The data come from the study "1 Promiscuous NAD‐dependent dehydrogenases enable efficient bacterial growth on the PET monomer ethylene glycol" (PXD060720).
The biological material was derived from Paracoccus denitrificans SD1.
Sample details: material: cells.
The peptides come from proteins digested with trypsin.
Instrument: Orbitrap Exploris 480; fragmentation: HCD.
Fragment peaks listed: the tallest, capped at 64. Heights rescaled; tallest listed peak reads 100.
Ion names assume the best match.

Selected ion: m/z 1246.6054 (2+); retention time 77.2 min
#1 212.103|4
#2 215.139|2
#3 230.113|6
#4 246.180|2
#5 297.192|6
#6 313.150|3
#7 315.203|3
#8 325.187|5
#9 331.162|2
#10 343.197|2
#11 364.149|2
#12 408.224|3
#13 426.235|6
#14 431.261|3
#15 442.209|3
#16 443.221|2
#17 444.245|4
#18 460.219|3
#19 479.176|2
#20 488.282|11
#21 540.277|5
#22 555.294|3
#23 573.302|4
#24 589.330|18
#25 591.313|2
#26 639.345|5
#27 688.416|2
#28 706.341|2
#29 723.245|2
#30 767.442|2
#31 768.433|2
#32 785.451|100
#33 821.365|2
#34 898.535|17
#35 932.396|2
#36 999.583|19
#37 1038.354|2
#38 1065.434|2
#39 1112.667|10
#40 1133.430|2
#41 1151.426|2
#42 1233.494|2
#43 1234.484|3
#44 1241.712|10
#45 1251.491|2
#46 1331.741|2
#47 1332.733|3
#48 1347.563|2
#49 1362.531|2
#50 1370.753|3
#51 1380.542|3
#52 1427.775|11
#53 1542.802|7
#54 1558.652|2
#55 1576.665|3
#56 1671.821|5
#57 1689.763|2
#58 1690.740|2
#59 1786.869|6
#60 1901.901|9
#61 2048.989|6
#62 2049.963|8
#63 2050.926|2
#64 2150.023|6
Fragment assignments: 246.180 is y(2) +VK, 431.261 is y(4) +GQ, 488.282 is y(5) +G, 589.330 is y(6) +T, 785.451 is y(8) +PV, 898.535 is y(9) +L, 999.583 is y(10) +T, 1112.667 is y(11) +L, 1241.712 is y(12) +E, 1370.753 is y(13) +E, 1427.775 is y(14) +G, 1542.802 is y(15) +D, 1786.869 is y(17) +DE, 1901.901 is y(18) +D, 2150.023 is y(20) +TF, 230.113 is b(3) +AGT, 343.197 is b(4) +I, 444.245 is b(5) +T, 591.313 is b(6) +F, 706.341 is b(7) +D, 821.365 is b(8) +D, 1065.434 is b(10) +ED, 1251.491 is b(12) +GE, 1380.542 is b(13) +E, 767.442 is y(8)-18, 212.103 is b(3)-18, 325.187 is b(4)-18, 426.235 is b(5)-18, 573.302 is b(6)-18, 932.396 is b(9)-18, 1233.494 is b(12)-18, 1362.531 is b(13)-18, 1576.665 is b(15)-18, 315.203 is a(4), 215.139 is int. TI, 364.149 is int. TFD, 479.176 is int. TFDD, 540.277 is int. PVTGGQ
Match: AGTITFDDEDGEELTLPVTGGQVK
Estimated confidence: 99%
Calculated mass: 2491.1966 Da
Precursor error: -0.1 ppm
Cleavages seen: 18 of 23
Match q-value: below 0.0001
From protein: Lysine--tRNA ligase (lysS, A1B1N2)
Order not fixed by the main ion series: A1-T3, P17-V18, G21-Q22, V23-K24